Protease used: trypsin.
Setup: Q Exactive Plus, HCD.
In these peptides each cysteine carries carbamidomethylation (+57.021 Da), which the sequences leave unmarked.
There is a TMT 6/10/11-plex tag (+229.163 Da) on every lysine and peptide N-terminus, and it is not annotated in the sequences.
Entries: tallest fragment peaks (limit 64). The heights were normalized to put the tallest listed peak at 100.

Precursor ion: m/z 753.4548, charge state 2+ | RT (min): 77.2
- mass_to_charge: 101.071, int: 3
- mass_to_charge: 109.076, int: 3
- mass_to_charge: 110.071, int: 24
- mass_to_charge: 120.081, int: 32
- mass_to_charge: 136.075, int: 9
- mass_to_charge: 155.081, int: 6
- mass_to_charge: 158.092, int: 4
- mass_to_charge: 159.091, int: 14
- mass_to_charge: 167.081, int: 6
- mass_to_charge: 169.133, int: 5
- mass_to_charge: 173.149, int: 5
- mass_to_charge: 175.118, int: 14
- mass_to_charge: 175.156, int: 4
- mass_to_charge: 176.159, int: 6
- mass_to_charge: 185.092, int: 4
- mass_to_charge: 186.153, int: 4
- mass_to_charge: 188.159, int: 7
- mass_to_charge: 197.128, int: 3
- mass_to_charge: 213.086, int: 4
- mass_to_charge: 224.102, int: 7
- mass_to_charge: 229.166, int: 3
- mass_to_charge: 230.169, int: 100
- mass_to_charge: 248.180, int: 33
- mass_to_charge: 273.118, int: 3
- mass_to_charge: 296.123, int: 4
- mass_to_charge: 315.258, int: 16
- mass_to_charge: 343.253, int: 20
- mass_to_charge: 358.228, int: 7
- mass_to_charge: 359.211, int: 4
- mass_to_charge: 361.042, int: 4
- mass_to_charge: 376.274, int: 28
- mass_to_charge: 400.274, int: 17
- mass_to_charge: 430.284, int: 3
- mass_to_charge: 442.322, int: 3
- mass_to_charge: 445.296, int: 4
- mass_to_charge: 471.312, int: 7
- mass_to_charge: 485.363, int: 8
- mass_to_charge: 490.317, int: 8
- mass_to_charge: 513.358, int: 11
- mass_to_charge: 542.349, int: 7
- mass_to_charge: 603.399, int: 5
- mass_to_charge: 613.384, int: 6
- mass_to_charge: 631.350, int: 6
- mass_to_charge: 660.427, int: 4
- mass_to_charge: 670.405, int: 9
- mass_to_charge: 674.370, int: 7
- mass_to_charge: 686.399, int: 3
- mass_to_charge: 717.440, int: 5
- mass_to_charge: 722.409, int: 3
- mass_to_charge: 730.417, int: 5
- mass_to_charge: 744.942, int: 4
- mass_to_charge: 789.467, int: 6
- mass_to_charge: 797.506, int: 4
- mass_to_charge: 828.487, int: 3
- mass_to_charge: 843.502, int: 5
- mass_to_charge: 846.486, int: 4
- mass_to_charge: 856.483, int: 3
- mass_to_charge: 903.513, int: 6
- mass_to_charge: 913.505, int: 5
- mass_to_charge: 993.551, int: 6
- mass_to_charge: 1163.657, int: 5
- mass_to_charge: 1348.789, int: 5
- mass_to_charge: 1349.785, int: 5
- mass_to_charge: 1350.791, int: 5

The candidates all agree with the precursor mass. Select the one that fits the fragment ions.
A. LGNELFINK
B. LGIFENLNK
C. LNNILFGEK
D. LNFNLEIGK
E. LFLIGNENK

B, LGIFENLNK. Compare the matched b and y ions: 7 for A, 13 for B, 4 for C, 3 for D and 6 for E.

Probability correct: 99%
Assignments: 120.081 is imm. F, 230.169 is intact tag, 315.258 is a1, 343.253 is b1, 376.274 is y1, 400.274 is b2, 485.363 is a3, 490.317 is y2, 513.358 is b3, 603.399 is y3, 660.427 is b4, 717.440 is y4, 744.942 is parent-NH3++, 789.467 is b5, 846.486 is y5, 903.513 is b6, 993.551 is y6, 1163.657 is y8